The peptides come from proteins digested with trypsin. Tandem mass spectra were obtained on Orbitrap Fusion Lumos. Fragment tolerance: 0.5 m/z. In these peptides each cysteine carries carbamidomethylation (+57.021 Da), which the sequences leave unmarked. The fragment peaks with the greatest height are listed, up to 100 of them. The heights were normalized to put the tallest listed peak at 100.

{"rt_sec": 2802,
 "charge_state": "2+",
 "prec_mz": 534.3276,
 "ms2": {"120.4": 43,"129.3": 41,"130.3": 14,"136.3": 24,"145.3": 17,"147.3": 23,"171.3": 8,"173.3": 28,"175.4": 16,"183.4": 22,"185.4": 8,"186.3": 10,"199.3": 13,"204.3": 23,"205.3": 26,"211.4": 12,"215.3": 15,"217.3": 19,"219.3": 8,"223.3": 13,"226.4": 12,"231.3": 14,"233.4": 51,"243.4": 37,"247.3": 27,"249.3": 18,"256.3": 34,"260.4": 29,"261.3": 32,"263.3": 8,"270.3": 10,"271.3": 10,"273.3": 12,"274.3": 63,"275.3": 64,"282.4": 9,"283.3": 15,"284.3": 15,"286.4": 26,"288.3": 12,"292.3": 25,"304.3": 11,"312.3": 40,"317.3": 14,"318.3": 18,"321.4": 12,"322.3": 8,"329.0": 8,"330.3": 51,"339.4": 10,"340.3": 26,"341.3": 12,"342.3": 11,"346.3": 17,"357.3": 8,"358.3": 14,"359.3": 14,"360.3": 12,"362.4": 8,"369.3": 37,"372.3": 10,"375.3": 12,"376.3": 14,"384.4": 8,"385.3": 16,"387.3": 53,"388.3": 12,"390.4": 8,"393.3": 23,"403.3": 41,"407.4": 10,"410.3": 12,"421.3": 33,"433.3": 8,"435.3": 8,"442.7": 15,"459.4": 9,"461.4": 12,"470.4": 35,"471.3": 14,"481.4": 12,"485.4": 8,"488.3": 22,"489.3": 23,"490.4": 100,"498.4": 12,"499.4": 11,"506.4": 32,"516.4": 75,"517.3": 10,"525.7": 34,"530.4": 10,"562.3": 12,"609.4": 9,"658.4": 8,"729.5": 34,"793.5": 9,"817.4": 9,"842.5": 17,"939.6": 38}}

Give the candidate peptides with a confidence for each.
KPIAQALAAGK (fairly confident)

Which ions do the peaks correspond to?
{"y1": 147.3, "y2": 204.3, "b2": 226.4, "y3": 275.3, "b3": 339.4, "y4": 346.3, "b4-NH3": 393.3, "b4": 410.3, "y5": 459.4, "y10++": 470.4, "precursor-H2O++": 525.7, "y6": 530.4, "b6": 609.4, "y7": 658.4, "y8": 729.5, "b8": 793.5, "y9": 842.5, "y10": 939.6}

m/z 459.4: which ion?
You are looking at y5 at m/z 459.4, which corresponds to the last 5 residues (LAAGK), charge 1+.

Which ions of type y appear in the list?
y1, y2, y3, y4, y5, y6, y7, y8, y9 and y10.

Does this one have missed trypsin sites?
No.